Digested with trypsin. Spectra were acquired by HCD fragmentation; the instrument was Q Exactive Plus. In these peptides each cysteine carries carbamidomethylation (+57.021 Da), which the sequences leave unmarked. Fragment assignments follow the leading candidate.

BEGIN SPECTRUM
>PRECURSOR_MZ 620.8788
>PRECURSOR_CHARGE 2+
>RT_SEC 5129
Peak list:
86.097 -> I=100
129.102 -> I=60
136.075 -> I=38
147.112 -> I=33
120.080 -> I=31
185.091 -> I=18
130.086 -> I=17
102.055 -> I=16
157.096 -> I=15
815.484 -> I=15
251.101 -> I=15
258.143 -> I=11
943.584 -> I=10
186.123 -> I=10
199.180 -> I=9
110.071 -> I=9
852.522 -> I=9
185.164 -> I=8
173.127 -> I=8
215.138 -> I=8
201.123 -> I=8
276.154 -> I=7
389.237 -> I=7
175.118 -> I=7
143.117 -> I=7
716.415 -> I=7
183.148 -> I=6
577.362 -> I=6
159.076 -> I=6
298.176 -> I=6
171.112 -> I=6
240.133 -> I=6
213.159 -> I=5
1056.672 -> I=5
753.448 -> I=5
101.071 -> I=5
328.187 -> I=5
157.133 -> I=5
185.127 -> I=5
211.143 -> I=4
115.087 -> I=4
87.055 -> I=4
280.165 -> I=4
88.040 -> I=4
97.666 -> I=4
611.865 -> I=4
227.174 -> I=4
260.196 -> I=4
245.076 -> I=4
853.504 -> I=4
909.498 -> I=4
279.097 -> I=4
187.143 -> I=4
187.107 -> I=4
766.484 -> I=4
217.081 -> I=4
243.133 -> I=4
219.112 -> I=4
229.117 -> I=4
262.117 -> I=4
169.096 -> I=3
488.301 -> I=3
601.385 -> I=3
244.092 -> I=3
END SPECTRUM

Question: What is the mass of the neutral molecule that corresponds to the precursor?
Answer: (m/z − 1.00728) × 2 = 1239.743 Da.

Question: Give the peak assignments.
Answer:
- 147.112: y1
- 276.154: y2
- 389.237: y3
- 488.301: y4
- 601.385: y5
- 716.415: y6
- 815.484: y7
- 943.584: y8
- 1056.672: y9
- 577.362: y10++
- 185.091: b2
- 298.176: b3
- 753.448: b7
- 852.522: b8
- 129.102: y1-H2O
- 130.086: y1-NH3
- 258.143: y2-H2O
- 280.165: b3-H2O
- 157.096: a2
- 611.865: precursor-H2O++
- 183.148: int. PL-CO
- 185.164: int. LV-CO
- 201.123: int. DL-CO
- 211.143: int. PL
- 213.159: int. LV
- 215.138: int. LE-CO
- 229.117: int. DL
- 243.133: int. LE
- 328.187: int. VDL
- 86.097: immonium L/I
- 88.040: immonium D
- 102.055: immonium E

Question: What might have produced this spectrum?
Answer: SPLKVDLVLEK
Assignment confidence: 0.99

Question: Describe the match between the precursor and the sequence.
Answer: Calc. m/z 620.8792, error -0.6 ppm.

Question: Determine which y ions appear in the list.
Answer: y1, y2, y3, y4, y5, y6, y7, y8, y9 and y10.